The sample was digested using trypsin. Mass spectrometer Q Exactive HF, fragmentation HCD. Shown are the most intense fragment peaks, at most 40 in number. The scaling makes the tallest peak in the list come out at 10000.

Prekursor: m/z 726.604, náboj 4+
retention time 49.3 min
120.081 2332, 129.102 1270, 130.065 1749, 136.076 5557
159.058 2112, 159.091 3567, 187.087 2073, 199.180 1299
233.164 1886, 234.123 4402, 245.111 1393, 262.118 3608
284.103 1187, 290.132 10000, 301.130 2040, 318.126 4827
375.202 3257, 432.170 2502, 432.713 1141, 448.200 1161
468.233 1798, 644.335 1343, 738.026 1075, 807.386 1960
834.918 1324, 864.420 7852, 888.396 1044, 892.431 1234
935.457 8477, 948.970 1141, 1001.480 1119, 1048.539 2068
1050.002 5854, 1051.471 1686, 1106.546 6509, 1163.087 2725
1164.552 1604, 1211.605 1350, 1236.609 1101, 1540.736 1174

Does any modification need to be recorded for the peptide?
Modifications to report: none.

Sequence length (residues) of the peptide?
Length: 24 residues.

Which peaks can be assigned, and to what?
644.34 -> y(5), 864.42 -> y(7) +GY, 432.71 -> y(7)^2+, 935.46 -> y(8) +A, 468.23 -> y(8)^2+, 1048.54 -> y(9) +L, 1211.61 -> y(10) +Y, 1540.74 -> y(13) +AEE, 834.92 -> y(14)^2+ +K, 948.97 -> y(16)^2+ +LD, 1050.00 -> y(18)^2+ +SD, 1106.55 -> y(19)^2+ +I, 738.03 -> y(19)^3+, 1163.09 -> y(20)^2+ +I, 1236.61 -> y(21)^2+ +F, 318.13 -> b(2) +MW, 432.17 -> b(3) +N, 892.43 -> b(7), 129.10 -> y(1)-H2O, 245.11 -> y(2)-NH3, 290.13 -> a(2), 234.12 -> NF-CO internal, 262.12 -> NF internal, 301.13 -> WN internal, 375.20 -> NFI internal, 448.20 -> WNF internal, 120.08 -> immonium F, 136.08 -> immonium Y, 159.09 -> immonium W

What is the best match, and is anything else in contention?
MWNFIISDLDKAEEYLAGYERPDK
ID confidence: almost certain

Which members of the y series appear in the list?
y5, y7, y8, y9, y10, y13, y14, y16, y18, y19, y20 and y21.